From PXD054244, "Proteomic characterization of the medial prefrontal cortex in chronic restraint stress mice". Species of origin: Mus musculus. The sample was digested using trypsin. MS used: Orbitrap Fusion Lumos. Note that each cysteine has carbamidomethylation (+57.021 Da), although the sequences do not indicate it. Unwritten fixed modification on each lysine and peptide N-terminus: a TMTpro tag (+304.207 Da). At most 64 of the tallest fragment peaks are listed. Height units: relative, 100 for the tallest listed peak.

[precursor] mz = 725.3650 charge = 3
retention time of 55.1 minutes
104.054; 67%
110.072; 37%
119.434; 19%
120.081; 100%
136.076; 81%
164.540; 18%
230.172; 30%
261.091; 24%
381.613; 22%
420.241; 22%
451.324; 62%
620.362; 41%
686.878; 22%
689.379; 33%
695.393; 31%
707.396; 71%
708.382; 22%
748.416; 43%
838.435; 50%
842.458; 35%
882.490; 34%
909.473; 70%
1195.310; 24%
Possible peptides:
  DISSMAMEYFDEK, probability 0.99
Modified residues: only the fixed ones
Monoisotopic mass: 2173.0568 Da
Share of listed intensity explained: 72%
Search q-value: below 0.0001
Protein's organism: Mus musculus
Labelled peaks:
- 104.05: M immonium
- 120.08: F immonium
- 136.08: Y immonium
- 261.09: internal-ME
- 420.24: b_1
- 451.32: y_1
- 620.36: b_3
- 689.38: b_4-H2O
- 695.39: y_3
- 707.40: b_4
- 838.44: b_5
- 842.46: y_4
- 909.47: b_6